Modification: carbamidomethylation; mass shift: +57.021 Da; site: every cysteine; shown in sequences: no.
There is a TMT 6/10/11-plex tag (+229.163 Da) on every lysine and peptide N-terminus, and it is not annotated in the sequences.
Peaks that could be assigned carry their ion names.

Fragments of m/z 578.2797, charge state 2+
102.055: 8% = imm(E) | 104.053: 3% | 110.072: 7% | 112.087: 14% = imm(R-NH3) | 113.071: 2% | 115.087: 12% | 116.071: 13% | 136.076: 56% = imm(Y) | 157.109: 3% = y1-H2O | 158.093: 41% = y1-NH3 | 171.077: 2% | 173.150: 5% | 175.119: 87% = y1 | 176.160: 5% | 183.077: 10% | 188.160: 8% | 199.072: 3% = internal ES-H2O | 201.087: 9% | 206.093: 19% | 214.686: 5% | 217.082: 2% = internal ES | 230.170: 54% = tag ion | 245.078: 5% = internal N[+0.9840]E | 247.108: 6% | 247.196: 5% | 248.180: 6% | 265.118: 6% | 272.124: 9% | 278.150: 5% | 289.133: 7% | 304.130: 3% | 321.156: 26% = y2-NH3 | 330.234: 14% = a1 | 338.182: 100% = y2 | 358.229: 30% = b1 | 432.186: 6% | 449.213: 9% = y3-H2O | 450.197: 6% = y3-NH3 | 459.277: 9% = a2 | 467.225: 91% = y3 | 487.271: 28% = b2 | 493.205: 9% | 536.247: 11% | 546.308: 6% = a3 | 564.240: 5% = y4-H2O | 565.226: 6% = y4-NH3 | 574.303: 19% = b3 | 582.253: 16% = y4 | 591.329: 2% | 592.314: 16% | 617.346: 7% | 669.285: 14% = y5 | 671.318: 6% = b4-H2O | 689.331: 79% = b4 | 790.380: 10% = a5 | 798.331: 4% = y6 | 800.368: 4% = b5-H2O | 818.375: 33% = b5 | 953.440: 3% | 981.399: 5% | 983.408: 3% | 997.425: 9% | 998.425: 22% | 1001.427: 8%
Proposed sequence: QESN[+0.9840]EYR
Posterior probability: 0.99
Lower-ranked matches: none found
Elemental formula: C45[13C]4H75N12[15N]O19
Mass error: +3.6 ppm
Share of listed intensity explained: 76%
Bond coverage: 6 of 6
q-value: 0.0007
Species: Mus musculus
Precursor neutral mass: 1154.545 Da
Stretches of unproven order: none

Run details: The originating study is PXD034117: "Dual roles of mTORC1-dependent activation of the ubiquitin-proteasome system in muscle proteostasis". The sample originates from Mus musculus. Digestion was done with trypsin. Instrument = Q Exactive HF.